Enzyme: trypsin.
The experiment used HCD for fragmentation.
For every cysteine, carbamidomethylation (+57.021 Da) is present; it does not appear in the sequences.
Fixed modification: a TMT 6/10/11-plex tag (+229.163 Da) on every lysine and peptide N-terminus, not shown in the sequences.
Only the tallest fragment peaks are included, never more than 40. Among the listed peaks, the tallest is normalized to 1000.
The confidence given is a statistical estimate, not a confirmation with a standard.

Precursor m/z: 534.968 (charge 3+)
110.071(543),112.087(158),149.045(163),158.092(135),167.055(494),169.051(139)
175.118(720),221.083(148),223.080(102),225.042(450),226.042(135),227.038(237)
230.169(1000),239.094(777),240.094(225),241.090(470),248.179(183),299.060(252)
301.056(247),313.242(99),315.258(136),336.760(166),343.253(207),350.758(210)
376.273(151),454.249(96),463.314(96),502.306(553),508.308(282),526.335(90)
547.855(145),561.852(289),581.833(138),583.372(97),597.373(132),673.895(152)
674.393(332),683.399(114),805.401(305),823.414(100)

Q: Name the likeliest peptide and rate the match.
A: LKPQGS[Phospho]AAHR
Match probability: 99%
Next best: none

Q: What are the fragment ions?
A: 175.118 (y1), 454.249 (y4), 343.253 (b1), 350.758 (b2^2+), 463.314 (b4^2+), 158.092 (y1-NH3), 805.401 (y8-H3PO4), 581.833 (y9-H3PO4^2+), 526.335 (b6-H3PO4^2+), 561.852 (b7-H3PO4^2+), 597.373 (b8-H3PO4^2+), 315.258 (a1), 502.306 (parent-H3PO4^3+), 583.372 (int. KPQ), 110.071 (immonium H), 112.087 (immonium R-NH3), 230.169 (cleaved tag)

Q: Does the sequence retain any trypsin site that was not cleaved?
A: No missed cleavages.